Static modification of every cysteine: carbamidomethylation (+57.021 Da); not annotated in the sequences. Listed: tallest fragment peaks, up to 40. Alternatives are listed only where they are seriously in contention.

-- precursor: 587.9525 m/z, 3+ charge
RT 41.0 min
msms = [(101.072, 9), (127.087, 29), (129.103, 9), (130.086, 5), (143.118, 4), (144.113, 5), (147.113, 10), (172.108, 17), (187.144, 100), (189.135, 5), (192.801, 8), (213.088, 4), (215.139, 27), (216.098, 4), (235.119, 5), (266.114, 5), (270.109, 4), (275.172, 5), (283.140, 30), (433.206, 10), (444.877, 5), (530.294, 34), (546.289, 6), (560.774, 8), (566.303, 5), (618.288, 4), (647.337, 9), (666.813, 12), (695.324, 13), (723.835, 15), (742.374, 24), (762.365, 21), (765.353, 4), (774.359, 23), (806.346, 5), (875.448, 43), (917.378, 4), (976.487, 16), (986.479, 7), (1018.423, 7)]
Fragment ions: 129.103: y1-18, 130.086: y1-17, 147.113: y1, 187.144: a2, 213.088: internal-PD, 215.139: b2, 216.098: internal-TGG, 235.119: internal-PH, 270.109: internal-GPD, 275.172: y3, 530.294: y6, 560.774: y12(2+), 618.288: y13(2+), 666.813: y14(2+), 695.324: y15(2+), 723.835: y16(2+), 742.374: y8, 765.353: y17-18(2+), 774.359: y17(2+), 976.487: y10
ID: TLTGGPDGSPHPDPSAGAK
Match probability: 0.99
PTMs: none | Elemental formula: C74H116N22O28 | Calculated monoisotopic mass: 1760.8329 Da | Precursor mass error: +1.5 ppm | Cleavages seen: 11 of 18 | Species: Homo sapiens | Measured neutral mass: 1760.836 Da | Residues whose order the peaks leave open: T1-L2, G8-S9, P10-H11, P12-D13, P14-A16, G17-A18

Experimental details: Taxonomy: Homo sapiens. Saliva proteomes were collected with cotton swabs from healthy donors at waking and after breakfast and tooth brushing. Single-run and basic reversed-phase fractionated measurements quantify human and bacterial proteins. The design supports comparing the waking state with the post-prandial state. Recorded for this sample: material: saliva; clinical group: healthy; fraction: 5. The technique used to fragment the peptides was HCD.